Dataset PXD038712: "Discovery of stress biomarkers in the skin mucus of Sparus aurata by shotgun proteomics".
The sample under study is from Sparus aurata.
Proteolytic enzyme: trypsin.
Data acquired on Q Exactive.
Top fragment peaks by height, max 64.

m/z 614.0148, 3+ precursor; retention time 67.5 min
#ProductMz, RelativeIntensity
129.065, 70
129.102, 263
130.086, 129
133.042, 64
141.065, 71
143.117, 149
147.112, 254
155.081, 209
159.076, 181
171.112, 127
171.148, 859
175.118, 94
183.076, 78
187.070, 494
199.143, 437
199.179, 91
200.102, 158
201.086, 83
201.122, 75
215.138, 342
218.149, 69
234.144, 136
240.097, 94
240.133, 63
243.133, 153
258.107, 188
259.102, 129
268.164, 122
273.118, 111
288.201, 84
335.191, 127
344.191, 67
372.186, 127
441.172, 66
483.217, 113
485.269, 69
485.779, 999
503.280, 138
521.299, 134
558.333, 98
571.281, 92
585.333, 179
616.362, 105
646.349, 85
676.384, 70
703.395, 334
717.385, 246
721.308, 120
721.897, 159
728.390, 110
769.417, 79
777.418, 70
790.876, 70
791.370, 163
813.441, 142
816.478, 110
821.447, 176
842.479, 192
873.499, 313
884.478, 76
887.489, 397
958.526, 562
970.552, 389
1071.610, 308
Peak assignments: [(147.112, "y1 +K"), (646.349, "y5"), (717.385, "y6 +A"), (887.489, "y8 +GI"), (958.526, "y9 +A"), (1071.610, "y10 +I"), (721.897, "y14 2+"), (821.447, "y16 2+ +AQ"), (199.143, "b2 +VV"), (485.269, "b5 +AQS"), (769.417, "b8 +GNI"), (129.102, "y1-H2O"), (130.086, "y1-NH3"), (813.441, "y7-NH3"), (777.418, "y15-NH3 2+"), (171.148, "a2"), (259.102, "internal-SGN"), (273.118, "internal-QSG"), (372.186, "internal-SGNI")]
Possible identities: {"VVAQSGNIIAGIANEQKK": "confident"}
Molecular formula: C79H138N24O26; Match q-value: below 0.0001; From protein: GMP synthase [glutamine-hydrolyzing] (GMPS, A0A671YCN0); Protein positions: 167-184; Measured neutral mass: 1839.023 Da